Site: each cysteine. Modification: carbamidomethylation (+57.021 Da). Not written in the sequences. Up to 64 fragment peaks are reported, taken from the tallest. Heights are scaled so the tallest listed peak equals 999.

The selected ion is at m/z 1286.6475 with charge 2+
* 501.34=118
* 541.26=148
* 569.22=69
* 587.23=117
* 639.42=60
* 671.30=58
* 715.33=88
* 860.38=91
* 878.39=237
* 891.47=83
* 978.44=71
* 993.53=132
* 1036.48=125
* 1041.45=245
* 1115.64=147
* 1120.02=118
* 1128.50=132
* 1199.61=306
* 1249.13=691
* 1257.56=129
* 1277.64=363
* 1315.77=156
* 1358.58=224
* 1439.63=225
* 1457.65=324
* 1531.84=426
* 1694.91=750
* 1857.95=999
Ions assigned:
- 501.34: y(5)
- 1115.64: y(11)
- 1315.77: y(13)
- 1531.84: y(15)
- 1694.91: y(16)
- 1857.95: y(17)
- 993.53: y(18)++
- 1199.61: y(22)++
- 587.23: b(6)
- 715.33: b(7)
- 878.39: b(8)
- 1041.45: b(9)
- 1128.50: b(10)
- 1358.58: b(12)
- 1457.65: b(13)
- 1036.48: b(19)++
- 1249.13: b(23)++
- 569.22: b(6)-H2O
- 860.38: b(8)-H2O
- 1439.63: b(13)-H2O
- 978.44: b(18)-NH3++
- 1120.02: b(21)-NH3++
- 1277.64: precursor-H2O++
- 541.26: int PDAEK
Candidates:
1. SSPDAEKYYSETVSSLNNVLAKLG: very likely
Modifications: none | Formula: C112H178N28O41 | Monoisotopic mass: 2571.2704 Da | Error: +3.9 ppm | Intensity explained: 95% | Bond coverage: 11 of 23 | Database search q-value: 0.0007 | Precursor neutral mass: 2571.280 Da

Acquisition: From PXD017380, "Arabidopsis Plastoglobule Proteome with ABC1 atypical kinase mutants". The sample was prepared from Arabidopsis thaliana. Sample conditions: strain: Col-0; time: 2.5 weeks growth; medium: soil, 16 hour photoperiod. For digestion, trypsin was used. Acquisition was done on Q Exactive.